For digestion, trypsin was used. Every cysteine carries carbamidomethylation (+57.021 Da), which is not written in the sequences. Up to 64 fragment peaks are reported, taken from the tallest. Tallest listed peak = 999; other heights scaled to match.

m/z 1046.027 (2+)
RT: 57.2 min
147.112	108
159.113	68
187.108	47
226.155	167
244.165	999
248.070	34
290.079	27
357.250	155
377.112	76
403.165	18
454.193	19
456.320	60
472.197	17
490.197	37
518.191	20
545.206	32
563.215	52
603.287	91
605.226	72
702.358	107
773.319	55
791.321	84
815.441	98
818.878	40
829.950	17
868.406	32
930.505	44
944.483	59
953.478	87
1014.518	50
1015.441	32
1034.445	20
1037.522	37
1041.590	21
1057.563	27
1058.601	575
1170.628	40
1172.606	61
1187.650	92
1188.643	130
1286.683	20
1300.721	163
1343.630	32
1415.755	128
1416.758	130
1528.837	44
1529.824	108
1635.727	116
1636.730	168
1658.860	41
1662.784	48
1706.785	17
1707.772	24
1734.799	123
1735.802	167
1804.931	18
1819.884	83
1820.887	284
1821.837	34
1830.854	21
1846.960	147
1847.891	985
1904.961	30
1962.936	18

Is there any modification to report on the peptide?
No.

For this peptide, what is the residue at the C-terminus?
That is lysine (K).

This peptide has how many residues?
It contains 18 residues.

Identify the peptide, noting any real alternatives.
SVSCELDLEPGRYEVLPK - 99%

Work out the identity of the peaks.
y2 = 244.165; b16 = 1847.891; y9 = 1058.601; b14+i = 1636.730; y2-18 = 226.155; b15+i = 1735.802; y11 = 1300.721; y3 = 357.250; y12+i = 1416.758; y10+i = 1188.643; y12 = 1415.755; b15 = 1734.799; b14 = 1635.727; y1 = 147.112; internal-PGRYEV = 702.358; y10 = 1187.650; internal-PGRYE = 603.287; b7 = 791.321; a16 = 1819.884; internal-SCE = 377.112; a2 = 159.113; y4 = 456.320; b7-18 = 773.319; b5 = 563.215; b2 = 187.108; y13 = 1528.837; y10-17 = 1170.628; internal-SCEL = 490.197; precursor-17(2+) = 1037.522; internal-SC = 248.070; b12 = 1343.630; b5-18 = 545.206; b9-18 = 1015.441; y16 = 1904.961; internal-CE = 290.079; b16-17 = 1830.854; internal-CELD = 518.191; internal-CEL = 403.165

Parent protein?
Calpain catalytic domain-containing protein (SMACR_04079, A0A8S8ZMG9), residues 563 to 580.